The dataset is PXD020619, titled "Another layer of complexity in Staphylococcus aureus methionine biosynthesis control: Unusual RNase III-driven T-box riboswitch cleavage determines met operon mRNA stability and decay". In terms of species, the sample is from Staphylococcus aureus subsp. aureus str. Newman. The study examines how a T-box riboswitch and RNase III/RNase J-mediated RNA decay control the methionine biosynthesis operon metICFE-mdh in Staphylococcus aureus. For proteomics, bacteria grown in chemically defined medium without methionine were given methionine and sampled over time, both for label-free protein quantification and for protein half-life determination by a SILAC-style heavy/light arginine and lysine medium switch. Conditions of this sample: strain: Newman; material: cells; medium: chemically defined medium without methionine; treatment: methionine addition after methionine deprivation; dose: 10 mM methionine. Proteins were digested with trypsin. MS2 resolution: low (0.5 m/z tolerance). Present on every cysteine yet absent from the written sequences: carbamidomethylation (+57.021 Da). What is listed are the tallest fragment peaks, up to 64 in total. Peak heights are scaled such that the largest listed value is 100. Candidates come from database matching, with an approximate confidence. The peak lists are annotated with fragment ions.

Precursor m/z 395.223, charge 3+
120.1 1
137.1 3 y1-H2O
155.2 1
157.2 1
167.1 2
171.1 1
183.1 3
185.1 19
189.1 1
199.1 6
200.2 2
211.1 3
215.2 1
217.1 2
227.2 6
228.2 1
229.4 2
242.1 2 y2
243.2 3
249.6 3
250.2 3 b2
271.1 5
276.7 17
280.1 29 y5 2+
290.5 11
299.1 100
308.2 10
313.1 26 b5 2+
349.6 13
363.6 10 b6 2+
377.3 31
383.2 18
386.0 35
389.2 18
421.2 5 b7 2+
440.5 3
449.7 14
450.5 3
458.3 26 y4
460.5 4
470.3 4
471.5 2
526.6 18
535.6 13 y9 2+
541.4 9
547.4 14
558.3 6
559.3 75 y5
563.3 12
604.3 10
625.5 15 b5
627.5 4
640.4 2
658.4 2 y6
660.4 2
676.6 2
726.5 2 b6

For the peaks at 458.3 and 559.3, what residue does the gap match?
The gap amounts to 101.0; the matching residue is threonine (T) at residue mass 101.0.

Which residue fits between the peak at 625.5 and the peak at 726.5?
Between the peaks lies a gap of 101.0, matching threonine (T), for which the residue mass is 101.0.

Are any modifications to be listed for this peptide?
Modified: yes (a heavy SILAC label on K2 and a heavy SILAC label on K10).

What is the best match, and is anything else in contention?
LK(+8)EFVTDTSK(+8)
ID confidence: 0.99

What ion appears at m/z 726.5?
At m/z 726.5 the ion is b6, which denotes the first 6 residues (LKEFVT), charge 1+.